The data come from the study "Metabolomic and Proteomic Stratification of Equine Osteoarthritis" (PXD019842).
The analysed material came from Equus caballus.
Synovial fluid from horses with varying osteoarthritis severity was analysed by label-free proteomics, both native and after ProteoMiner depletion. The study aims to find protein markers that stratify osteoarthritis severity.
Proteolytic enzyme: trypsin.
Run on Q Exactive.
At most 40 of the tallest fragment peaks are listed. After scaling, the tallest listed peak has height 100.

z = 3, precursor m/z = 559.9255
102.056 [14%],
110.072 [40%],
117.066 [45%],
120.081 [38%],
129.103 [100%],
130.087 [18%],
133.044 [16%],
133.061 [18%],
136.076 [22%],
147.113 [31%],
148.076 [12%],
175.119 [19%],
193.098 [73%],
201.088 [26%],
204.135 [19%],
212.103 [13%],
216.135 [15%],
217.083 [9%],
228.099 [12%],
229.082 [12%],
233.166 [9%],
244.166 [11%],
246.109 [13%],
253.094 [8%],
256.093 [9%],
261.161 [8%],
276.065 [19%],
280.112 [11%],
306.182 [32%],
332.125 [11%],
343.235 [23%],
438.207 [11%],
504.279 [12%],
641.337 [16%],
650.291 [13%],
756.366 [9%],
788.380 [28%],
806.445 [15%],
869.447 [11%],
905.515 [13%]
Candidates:
1) (cam)-SEDC(cam)FILDHGKDGK: very low
2) SED(cam)C(cam)FILDHGKDGK: very low
The site of the modification is ambiguous.
Precursor neutral mass: 1676.755 Da
Peaks accounted for (best match): 102.056: immonium E, 110.072: immonium H, 117.066: a1, 120.081: immonium F, 129.103: y1-H2O, 130.087: y1-NH3, 133.044: immonium C(cam), 147.113: y1, 204.135: y2, 246.109: a2, 256.093: b2-H2O, 504.279: y5, 641.337: y6, 756.366: y7, 869.447: y8